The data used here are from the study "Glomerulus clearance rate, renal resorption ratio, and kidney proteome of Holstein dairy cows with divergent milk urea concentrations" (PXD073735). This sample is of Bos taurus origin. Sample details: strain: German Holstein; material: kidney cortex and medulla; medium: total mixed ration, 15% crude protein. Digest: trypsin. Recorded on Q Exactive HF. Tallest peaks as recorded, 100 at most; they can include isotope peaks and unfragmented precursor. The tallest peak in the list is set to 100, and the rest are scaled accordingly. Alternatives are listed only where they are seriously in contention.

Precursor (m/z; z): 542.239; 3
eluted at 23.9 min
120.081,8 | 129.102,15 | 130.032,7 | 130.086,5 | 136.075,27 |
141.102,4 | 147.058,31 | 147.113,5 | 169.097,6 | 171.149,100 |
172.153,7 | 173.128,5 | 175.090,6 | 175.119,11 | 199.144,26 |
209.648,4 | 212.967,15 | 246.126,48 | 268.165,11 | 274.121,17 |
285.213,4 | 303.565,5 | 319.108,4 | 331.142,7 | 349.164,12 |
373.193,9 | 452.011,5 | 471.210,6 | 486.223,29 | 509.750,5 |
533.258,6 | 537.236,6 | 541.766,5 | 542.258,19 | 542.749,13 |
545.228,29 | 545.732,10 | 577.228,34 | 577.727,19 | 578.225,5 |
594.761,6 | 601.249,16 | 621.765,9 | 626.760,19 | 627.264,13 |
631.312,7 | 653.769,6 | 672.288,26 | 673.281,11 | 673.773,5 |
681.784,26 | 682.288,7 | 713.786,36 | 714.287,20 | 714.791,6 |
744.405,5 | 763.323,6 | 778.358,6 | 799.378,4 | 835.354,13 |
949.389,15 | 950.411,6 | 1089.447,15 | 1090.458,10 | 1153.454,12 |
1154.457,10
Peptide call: VVC(+71.04)VGM(+15.99)NYADHC(+71.04)R
Confidence: 99%
Chemical formula: C66H105N21O21S3
Share of listed intensity explained: 72%
Backbone bonds with an ion: 11 of 12
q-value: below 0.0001
Measured neutral mass: 1623.695 Da
Order not shown by the fragments: G5-M6
Matched peaks: 136.075 -> immonium Y, 171.149 -> a2, 172.153 -> a2 iso1, 175.119 -> y1, 199.144 -> b2, 246.126 -> int VC(+71.04)-CO, 274.121 -> int VC(+71.04), 319.108 -> int GM(+15.99)N, 331.142 -> int C(+71.04)VG, 349.164 -> y2, 373.193 -> b3, 486.223 -> y3, 545.228 -> y9-CH4SO 2+, 545.732 -> y9-CH4SO 2+ iso1, 577.228 -> y9 2+, 577.727 -> y9 2+ iso1, 578.225 -> y9 2+ iso2, 594.761 -> y10-CH4SO 2+, 601.249 -> y4, 626.760 -> y10 2+, 627.264 -> y10 2+ iso1, 672.288 -> y5, 681.784 -> y11-CH4SO 2+, 682.288 -> y11-CH4SO 2+ iso1, 713.786 -> y11 2+, 714.287 -> y11 2+ iso1, 714.791 -> y11 2+ iso2, 763.323 -> y12 2+, 835.354 -> y6, 949.389 -> y7, 1089.447 -> y9-CH4SO, 1090.458 -> y9-CH4SO iso1, 1153.454 -> y9, 1154.457 -> y9 iso1